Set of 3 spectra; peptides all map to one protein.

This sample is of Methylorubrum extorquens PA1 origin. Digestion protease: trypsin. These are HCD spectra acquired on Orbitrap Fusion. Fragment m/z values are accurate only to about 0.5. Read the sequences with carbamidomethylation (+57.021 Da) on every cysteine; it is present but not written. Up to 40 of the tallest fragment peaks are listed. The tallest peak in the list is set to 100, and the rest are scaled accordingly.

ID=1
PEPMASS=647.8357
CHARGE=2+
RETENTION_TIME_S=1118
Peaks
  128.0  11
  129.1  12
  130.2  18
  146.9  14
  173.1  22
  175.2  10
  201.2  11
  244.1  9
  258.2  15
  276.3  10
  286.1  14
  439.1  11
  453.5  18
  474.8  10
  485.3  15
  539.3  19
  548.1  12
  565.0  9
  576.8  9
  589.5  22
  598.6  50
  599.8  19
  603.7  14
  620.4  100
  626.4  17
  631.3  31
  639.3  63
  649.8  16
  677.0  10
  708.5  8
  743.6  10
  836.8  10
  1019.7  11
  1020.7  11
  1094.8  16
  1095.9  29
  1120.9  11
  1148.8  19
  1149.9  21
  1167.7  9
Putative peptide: VTEEQRIYEK
Confidence: very high, 99%
Lower-ranked matches: n/a
Peak identities: 639.3 [prec-H2O++], 598.6 [y9++], 173.1 [a2], 1148.8 [b9], 130.2 [y1-NH3], 1094.8 [y8], 258.2 [y2-H2O], 548.1 [y8++], 129.1 [y1-H2O], 1019.7 [b8], 201.2 [b2], 439.1 [y3], 276.3 [y2], 743.6 [b6], 836.8 [y6], 708.5 [y5]

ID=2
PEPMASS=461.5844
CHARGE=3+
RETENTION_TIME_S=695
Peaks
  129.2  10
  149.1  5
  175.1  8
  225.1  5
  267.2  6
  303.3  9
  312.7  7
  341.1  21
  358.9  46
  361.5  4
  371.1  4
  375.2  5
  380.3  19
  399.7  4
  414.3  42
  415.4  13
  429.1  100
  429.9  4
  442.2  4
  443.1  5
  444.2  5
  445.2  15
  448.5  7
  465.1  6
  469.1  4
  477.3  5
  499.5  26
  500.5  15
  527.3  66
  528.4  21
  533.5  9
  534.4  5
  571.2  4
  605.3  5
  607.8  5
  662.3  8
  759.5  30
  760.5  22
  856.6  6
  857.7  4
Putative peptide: REQLPPETEKR
Confidence: very high, 99%
Lower-ranked matches: n/a
Peak identities: 429.1 [y7++], 527.3 [b4], 414.3 [b3], 759.5 [y6], 499.5 [a4], 528.4 [b4 M+1], 380.3 [y6++], 415.4 [b3 M+1], 129.2 [a1], 533.5 [y4], 303.3 [y2], 662.3 [y5], 175.1 [y1], 312.7 [b5++], 856.6 [y7], 361.5 [b6++]

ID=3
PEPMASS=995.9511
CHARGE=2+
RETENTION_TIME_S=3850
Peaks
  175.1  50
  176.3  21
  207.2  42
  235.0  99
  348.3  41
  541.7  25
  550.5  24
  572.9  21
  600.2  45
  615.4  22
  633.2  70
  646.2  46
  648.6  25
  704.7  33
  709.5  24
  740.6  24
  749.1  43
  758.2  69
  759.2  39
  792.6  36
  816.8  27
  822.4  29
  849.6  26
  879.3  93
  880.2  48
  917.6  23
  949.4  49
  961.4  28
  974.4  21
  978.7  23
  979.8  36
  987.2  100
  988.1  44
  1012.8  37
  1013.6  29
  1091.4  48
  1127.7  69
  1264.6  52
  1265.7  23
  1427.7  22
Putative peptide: AYLESYHDYGQNLFDR
Confidence: very high, 99%
Lower-ranked matches: n/a
Peak identities: 987.2 [prec-H2O++], 235.0 [b2], 879.3 [y14++], 633.2 [y10++], 1127.7 [y9], 758.2 [y12++], 1264.6 [y10], 175.1 [y1], 207.2 [a2], 348.3 [b3], 1012.8 [y8], 792.6 [y6], 822.4 [y13++], 1013.6 [y8 M+1], 961.4 [b8-H2O], 849.6 [y7], 550.5 [y4], 709.5 [b6-H2O], 1265.7 [y10 M+1], 1427.7 [y11]

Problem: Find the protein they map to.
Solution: PrkA family serine protein kinase (BK022_07615, A0A1S1P685).

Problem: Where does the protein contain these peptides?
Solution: VTEEQRIYEK (341-350), REQLPPETEKR (462-472), AYLESYHDYGQNLFDR (496-511).

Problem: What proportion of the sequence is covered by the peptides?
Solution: 37 of the 650 residues, or 6%.